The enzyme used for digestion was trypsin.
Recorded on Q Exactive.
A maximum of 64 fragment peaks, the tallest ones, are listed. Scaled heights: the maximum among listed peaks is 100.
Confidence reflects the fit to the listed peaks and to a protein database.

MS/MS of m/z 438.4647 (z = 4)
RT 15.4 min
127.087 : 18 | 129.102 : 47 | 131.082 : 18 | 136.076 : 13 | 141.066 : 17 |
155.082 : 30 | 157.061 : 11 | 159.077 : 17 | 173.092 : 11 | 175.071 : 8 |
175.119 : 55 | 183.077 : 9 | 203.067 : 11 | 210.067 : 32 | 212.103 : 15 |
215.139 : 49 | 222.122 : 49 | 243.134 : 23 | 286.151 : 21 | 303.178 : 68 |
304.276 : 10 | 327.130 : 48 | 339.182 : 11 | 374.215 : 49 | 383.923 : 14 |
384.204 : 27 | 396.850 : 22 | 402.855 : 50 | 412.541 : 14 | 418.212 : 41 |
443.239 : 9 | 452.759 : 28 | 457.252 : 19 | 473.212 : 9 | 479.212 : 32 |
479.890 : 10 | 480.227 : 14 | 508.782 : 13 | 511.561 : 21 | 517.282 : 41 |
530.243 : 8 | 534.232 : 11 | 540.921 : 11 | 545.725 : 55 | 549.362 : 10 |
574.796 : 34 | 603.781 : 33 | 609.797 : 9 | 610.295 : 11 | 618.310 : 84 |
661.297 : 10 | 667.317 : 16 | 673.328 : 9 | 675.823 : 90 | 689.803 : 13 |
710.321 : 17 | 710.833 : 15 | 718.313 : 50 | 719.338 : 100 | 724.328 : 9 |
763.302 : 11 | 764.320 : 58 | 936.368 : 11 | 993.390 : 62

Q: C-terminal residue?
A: Arginine (R)

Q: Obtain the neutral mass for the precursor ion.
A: 1749.830 Da = 4 × (m/z − 1.00728).

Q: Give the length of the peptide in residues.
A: Peptide length = 15 residues.

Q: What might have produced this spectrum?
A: {"LEASDSDEYRKPNAR": "99%"}

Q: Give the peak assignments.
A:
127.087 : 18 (none) | 129.102 : 47 (none) | 131.082 : 18 (none) | 136.076 : 13 (Y immonium) | 141.066 : 17 (none) |
155.082 : 30 (none) | 157.061 : 11 (none) | 159.077 : 17 (none) | 173.092 : 11 (none) | 175.071 : 8 (none) |
175.119 : 55 (y1) | 183.077 : 9 (none) | 203.067 : 11 (none) | 210.067 : 32 (none) | 212.103 : 15 (none) |
215.139 : 49 (a2) | 222.122 : 49 (none) | 243.134 : 23 (b2) | 286.151 : 21 (none) | 303.178 : 68 (none) |
304.276 : 10 (none) | 327.130 : 48 (none) | 339.182 : 11 (none) | 374.215 : 49 (none) | 383.923 : 14 (none) |
384.204 : 27 (none) | 396.850 : 22 (none) | 402.855 : 50 (none) | 412.541 : 14 (y10^3+) | 418.212 : 41 (none) |
443.239 : 9 (none) | 452.759 : 28 (y7^2+) | 457.252 : 19 (y4) | 473.212 : 9 (none) | 479.212 : 32 (none) |
479.890 : 10 (y12^3+) | 480.227 : 14 (y12^3+ M+1) | 508.782 : 13 (none) | 511.561 : 21 (none) | 517.282 : 41 (y8^2+) |
530.243 : 8 (none) | 534.232 : 11 (none) | 540.921 : 11 (none) | 545.725 : 55 (none) | 549.362 : 10 (none) |
574.796 : 34 (y9^2+) | 603.781 : 33 (none) | 609.797 : 9 (y10-NH3^2+) | 610.295 : 11 (y10-NH3^2+ M+1) | 618.310 : 84 (y10^2+) |
661.297 : 10 (none) | 667.317 : 16 (y11-NH3^2+) | 673.328 : 9 (none) | 675.823 : 90 (y11^2+) | 689.803 : 13 (none) |
710.321 : 17 (none) | 710.833 : 15 (y12-NH3^2+) | 718.313 : 50 (none) | 719.338 : 100 (y12^2+) | 724.328 : 9 (none) |
763.302 : 11 (none) | 764.320 : 58 (none) | 936.368 : 11 (none) | 993.390 : 62 (none)

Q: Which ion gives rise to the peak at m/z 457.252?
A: The ion at m/z 457.252 is y4, corresponding to the last 4 residues (PNAR), charge 1+.

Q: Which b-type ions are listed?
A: b2.